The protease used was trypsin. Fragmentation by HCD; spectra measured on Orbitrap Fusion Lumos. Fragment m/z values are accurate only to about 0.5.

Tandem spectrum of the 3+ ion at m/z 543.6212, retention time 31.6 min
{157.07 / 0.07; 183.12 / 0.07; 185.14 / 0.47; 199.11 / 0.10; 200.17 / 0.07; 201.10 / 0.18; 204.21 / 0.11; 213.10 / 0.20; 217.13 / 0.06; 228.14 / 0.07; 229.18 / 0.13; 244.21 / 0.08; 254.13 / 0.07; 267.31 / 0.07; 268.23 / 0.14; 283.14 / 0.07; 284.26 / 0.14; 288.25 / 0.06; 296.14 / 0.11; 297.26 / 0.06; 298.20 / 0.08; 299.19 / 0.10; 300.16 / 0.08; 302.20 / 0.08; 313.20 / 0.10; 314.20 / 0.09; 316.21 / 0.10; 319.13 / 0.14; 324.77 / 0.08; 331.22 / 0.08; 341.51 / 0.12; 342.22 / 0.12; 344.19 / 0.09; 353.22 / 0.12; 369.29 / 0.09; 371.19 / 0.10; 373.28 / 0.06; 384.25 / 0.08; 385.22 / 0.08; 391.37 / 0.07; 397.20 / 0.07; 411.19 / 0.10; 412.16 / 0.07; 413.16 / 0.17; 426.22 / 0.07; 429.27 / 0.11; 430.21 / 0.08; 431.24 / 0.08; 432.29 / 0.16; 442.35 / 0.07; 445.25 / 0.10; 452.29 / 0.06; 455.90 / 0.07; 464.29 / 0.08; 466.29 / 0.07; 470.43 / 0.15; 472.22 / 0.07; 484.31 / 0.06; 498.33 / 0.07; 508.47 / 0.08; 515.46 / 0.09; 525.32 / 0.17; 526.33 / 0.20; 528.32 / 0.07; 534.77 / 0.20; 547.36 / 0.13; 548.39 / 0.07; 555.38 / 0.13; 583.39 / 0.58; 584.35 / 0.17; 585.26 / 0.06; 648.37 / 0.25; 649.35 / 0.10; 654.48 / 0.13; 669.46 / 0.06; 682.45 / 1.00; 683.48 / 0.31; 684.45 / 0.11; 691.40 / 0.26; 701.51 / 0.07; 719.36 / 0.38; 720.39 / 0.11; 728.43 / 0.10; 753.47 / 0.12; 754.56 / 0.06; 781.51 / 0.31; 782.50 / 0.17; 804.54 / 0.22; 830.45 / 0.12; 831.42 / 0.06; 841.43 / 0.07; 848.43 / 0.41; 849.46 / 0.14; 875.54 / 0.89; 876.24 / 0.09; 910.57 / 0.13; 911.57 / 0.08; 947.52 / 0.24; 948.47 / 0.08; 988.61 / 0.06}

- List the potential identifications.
  RPESLVVEATDLDGK
Reliability: 0.99

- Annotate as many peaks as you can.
  204.21 y2, 254.13 b2, 302.20 y3-NH3, 319.13 y3, 324.77 y6++, 391.37 b7++, 432.29 y4, 452.29 b4-H2O, 455.90 b8++, 547.36 y5, 555.38 a5, 583.39 b5, 584.35 b5 M+1, 648.37 y6, 649.35 y6 M+1, 654.48 a6, 682.45 b6, 683.48 b6 M+1, 719.36 y7, 720.39 y7 M+1, 781.51 b7, 782.50 b7 M+1, 848.43 y8, 849.46 y8 M+1, 910.57 b8, 911.57 b8 M+1, 947.52 y9, 948.47 y9 M+1

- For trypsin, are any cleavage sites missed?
  The peptide contains none.